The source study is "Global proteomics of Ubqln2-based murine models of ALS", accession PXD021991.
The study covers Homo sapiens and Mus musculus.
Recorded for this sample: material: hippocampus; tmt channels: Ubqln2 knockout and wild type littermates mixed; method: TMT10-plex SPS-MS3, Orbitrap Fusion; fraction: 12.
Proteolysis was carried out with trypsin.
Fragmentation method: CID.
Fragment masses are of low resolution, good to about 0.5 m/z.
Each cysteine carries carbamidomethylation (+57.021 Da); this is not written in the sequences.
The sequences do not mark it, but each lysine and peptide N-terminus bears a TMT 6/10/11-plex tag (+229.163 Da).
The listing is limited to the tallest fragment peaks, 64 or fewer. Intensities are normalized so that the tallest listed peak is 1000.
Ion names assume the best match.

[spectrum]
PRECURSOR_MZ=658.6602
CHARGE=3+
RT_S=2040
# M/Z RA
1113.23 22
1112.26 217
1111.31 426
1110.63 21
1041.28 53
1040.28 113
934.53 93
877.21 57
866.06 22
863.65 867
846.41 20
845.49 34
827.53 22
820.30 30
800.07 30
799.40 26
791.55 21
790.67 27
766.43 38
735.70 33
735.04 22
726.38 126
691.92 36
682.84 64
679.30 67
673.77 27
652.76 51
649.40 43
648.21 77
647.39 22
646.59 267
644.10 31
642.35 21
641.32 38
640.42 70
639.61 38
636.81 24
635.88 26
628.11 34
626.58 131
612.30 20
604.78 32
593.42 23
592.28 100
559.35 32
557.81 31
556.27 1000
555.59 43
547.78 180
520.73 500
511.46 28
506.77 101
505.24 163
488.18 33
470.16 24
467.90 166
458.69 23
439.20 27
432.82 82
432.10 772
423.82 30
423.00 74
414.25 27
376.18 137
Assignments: 376.18 is y_1+, 432.10 is y_6++, 467.90 is y_7++, 505.24 is y_2+, 520.73 is b_8++, 556.27 is b_9++, 559.35 is b_4+, 592.28 is y_3+, 593.42 is y_3+ 13C, 679.30 is y_4+, 726.38 is b_13-H2O++, 766.43 is y_5+, 820.30 is b_6+, 863.65 is y_6+, 877.21 is b_7+, 934.53 is y_7+, 1040.28 is b_8+, 1041.28 is b_8+ 13C, 1111.31 is b_9+, 1112.26 is b_9+ 13C
Proposed sequence: GSANTCGYAPSSSEK
Confidence: almost certain
Modified residues: only the fixed ones; Monoisotopic mass: 1972.9566 Da; Share of listed intensity explained: 71%; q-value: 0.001; From protein: Family with sequence similarity 217, member B (Fam217b, A2AJW5); Location: 358-372; Organism: Mus musculus; Residues whose order the peaks leave open: G1-N4, T5-C6